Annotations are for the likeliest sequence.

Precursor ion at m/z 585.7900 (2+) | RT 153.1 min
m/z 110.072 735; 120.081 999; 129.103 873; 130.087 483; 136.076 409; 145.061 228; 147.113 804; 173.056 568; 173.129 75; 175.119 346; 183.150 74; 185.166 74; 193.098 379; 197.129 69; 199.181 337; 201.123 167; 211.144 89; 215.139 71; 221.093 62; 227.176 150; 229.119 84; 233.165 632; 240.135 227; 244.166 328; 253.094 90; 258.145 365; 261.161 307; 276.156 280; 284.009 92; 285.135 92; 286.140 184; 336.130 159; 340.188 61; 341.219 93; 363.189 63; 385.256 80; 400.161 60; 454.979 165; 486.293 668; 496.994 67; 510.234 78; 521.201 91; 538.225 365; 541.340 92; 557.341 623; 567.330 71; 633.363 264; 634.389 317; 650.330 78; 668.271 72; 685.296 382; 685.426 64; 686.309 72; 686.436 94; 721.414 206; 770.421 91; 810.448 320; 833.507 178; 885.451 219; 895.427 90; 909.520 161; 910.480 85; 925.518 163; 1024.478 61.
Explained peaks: 147.113: y(1) +K; 276.156: y(2) +E; 486.293: y(4) +PL; 633.363: y(5) +F; 770.421: y(6) +H; 885.451: y(7) +D; 173.056: b(1) +[+43.0058]-E; 286.140: b(2) +L; 538.225: b(4) +DH; 685.296: b(5) +F; 895.427: b(7) +PL; 1024.478: b(8) +E; 129.103: y(1)-H2O; 130.087: y(1)-NH3; 145.061: a(1); 258.145: a(2); 510.234: a(4); 183.150: int(PL-CO); 201.123: int(LD-CO); 211.144: int(PL); 229.119: int(LD); 253.094: int(DH); 285.135: int(HF); 340.188: int(PLE); 400.161: int(DHF); 110.072: H immonium; 120.081: F immonium
Peptide: [+43.0058]-ELDHFPLEK, fairly confident
Calculated monoisotopic mass: 1169.5717 Da
Precursor error: -5.3 ppm
Cleavages seen: 7 of 8
Source protein: Ferrochelatase, mitochondrial (FECH, P22830)
Residues: 244-252
Neutral mass: 1169.565 Da
Residues whose order the peaks leave open: P6-L7

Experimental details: Organism(s): Homo sapiens. Sample details: strain: HEK293T; material: cells; method: Q Exactive, data-dependent MS/MS. The digest was prepared with trypsin. Dissociation method: HCD.